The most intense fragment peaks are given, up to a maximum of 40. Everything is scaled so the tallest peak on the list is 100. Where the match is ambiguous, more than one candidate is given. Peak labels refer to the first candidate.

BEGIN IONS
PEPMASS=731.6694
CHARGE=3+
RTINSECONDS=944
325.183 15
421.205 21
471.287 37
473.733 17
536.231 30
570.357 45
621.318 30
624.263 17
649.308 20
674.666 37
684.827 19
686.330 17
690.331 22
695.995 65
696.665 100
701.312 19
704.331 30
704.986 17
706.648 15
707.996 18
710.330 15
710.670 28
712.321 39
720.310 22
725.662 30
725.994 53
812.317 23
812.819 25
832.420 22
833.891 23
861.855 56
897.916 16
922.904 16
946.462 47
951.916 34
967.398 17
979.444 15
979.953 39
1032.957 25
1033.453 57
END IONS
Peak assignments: y17 2+ 13C (1033.453); b14 2+ (861.855); prec-NH3 3+ (725.994); y8 (946.462); y5 (570.357); y4 (471.287); b4 (536.231); a5 (621.318); prec-H2O 3+ (725.662); prec-CH4SO 3+ 13C (710.670); y17 2+ (1032.957); b13 2+ 13C (812.819); b13 2+ (812.317); y7 (832.420); b3 (421.205); b5 (649.308); b16 2+ (967.398); y8 2+ (473.733); b10 2+ (624.263); internal PNI (325.183); prec-CH4SO 3+ (710.330)
Proposed peptide: KYEDIC(+57.02)P(+15.99)STHNM(+15.99)DVPNIK (confidence 50%) or KYEDIC(+57.02)PSTH(+15.99)NM(+15.99)DVPNIK (confidence 20%)

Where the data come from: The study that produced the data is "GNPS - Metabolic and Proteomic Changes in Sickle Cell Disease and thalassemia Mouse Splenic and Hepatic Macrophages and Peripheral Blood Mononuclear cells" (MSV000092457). The sample material stems from Mus musculus. Conditions of this sample: material: spleen macrophages; health: beta-thalassemia; genotype: Hbbth3/+ (heterozygous beta1/beta2 globin deletion). Cleaved with trypsin. The experiment used timsTOF Pro 2 as its mass spectrometer.